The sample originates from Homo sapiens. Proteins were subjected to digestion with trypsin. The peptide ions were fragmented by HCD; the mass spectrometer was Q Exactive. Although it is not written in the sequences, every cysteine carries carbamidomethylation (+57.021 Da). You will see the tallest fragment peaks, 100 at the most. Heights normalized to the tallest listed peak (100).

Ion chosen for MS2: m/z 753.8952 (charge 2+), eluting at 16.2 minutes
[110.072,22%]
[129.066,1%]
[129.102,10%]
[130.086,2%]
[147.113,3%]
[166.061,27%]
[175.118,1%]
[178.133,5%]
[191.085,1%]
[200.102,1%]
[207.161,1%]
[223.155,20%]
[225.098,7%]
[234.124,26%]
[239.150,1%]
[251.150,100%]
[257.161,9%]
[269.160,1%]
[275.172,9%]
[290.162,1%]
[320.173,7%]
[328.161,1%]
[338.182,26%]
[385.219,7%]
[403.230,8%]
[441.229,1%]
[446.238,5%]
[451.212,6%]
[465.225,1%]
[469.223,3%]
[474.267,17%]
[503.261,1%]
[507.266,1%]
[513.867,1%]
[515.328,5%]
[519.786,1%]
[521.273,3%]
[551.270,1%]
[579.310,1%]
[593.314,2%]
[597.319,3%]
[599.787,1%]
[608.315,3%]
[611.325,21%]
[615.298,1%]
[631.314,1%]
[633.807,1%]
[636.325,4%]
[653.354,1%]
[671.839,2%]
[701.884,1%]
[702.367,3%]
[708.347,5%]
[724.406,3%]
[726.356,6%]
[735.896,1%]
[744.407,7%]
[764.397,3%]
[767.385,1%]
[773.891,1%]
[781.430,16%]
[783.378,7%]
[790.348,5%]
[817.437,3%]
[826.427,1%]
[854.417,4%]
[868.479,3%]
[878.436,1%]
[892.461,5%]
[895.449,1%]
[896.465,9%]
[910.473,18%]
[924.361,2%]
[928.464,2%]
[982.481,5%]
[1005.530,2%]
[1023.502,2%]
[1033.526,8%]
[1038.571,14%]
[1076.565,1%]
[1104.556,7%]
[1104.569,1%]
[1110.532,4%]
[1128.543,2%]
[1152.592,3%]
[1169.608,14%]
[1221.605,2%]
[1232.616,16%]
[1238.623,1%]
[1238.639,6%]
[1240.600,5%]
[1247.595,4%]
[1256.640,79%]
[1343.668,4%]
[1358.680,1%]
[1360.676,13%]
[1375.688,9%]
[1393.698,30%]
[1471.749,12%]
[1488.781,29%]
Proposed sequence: LHSMKEGIHAQQK
Conf.: firm, 99%
Mods: none
Elemental formula: C64H107N21O19S
Matched intensity: 73%
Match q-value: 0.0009
Protein: Alpha-S1-casein (CSN1S1, P02662)
Protein's organism: Bos taurus
Measured neutral mass: 1505.776 Da
Residues whose order the peaks leave open: none
Explained peaks:
y1	147.113
y2	275.172
y3	403.230
y4	474.267
y5	611.325
y6	724.406
y7	781.430
y8	910.473
y9	1038.571
y9^2	519.786
y10	1169.608
y11	1256.640
y12	1393.698
b2	251.150
b3	338.182
b4	469.223
b5	597.319
b6	726.356
b7	783.378
b8	896.465
b9	1033.526
b10	1104.556
b11	1232.616
b12	1360.676
y1-H2O	129.102
y1-NH3	130.086
y2-H2O	257.161
y3-H2O	385.219
y7-NH3	764.397
y8-H2O	892.461
y10-NH3	1152.592
y11-H2O	1238.639
y12-H2O	1375.688
b3-H2O	320.173
b4-H2O	451.212
b5-H2O	579.310
b6-H2O	708.347
b12-H2O^2	671.839
a2	223.155
a4	441.229
a9	1005.530
a10	1076.565
internal AQ	200.102
internal HS	225.098
internal AQQ	328.161
Imm-H	110.072